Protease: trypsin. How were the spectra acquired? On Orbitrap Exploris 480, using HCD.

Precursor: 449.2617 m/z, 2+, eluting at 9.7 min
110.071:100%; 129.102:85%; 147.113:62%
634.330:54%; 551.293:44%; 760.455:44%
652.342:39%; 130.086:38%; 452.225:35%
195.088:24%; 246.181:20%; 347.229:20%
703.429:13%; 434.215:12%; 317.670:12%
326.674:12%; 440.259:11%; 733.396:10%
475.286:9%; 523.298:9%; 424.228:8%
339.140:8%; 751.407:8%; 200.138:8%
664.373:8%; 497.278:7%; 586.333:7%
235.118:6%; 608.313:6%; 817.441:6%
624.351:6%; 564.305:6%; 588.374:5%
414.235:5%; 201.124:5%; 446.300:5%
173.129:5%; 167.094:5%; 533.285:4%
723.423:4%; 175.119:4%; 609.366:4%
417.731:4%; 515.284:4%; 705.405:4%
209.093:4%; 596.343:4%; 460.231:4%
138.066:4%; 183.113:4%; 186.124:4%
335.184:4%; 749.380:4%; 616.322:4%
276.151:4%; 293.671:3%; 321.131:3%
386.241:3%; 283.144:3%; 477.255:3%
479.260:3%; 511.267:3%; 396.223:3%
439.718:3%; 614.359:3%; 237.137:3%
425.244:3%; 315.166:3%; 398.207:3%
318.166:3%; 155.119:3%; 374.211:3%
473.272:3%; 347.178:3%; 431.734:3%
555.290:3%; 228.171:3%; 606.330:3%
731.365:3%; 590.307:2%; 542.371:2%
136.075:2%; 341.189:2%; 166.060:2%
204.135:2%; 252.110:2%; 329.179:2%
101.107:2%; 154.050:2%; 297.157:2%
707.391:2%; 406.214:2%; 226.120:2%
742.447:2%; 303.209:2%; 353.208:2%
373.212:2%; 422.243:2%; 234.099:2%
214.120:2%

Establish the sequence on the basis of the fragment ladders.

The precursor m/z of 449.2617 at charge 2+ translates to a neutral mass of 896.509 Da.

y series, read from the C-terminus, starting from water plus a proton (19.018):
y1 147.113: +128.095 = K
y2 246.181: +99.068 = V
y3 347.229: +101.048 = T
y4 446.300: +99.071 = V
y 703.429: +257.129 = maybe A + W, or E + K, or R + T; order not shown
y 760.455: +57.026 = G
Delta mass, final y ion to intact peptide (MH+): 137.06 = H

b series (read from the N-terminus; start 1.007, a proton):
b2 195.088: +194.081 = maybe G + H; order not shown
b3 252.110: +57.022 = G
b4 339.140: +87.030 = S
b5 452.225: +113.085 = L/I
b6 551.293: +99.068 = V
b7 652.342: +101.049 = T
b8 751.407: +99.065 = V
What remains between the final b ion and the whole peptide (MH+, less water)? 128.10 = K

The peptide that matches is HGGSIVTVK, with a calculated mass of 896.508 Da. The mass differences alone cannot distinguish L from I.

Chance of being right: 99%
Marked peaks:
101.107 imm. K
110.071 imm. H
129.102 y1-H2O
130.086 y1-NH3
147.113 y1
167.094 a2
173.129 internal SI-CO
183.113 internal SI-H2O
195.088 b2
201.124 internal SI
228.171 y2-H2O
234.099 b3-H2O
246.181 y2
252.110 b3
276.151 b6++
315.166 internal GGSI
317.670 b7-H2O++
321.131 b4-H2O
326.674 b7++
339.140 b4
347.229 y3
424.228 a5
434.215 b5-H2O
440.259 precursor-H2O++
446.300 y4
452.225 b5
523.298 a6
533.285 b6-H2O
551.293 b6
624.351 a7
634.330 b7-H2O
652.342 b7
703.429 y7
733.396 b8-H2O
742.447 y8-H2O
751.407 b8
760.455 y8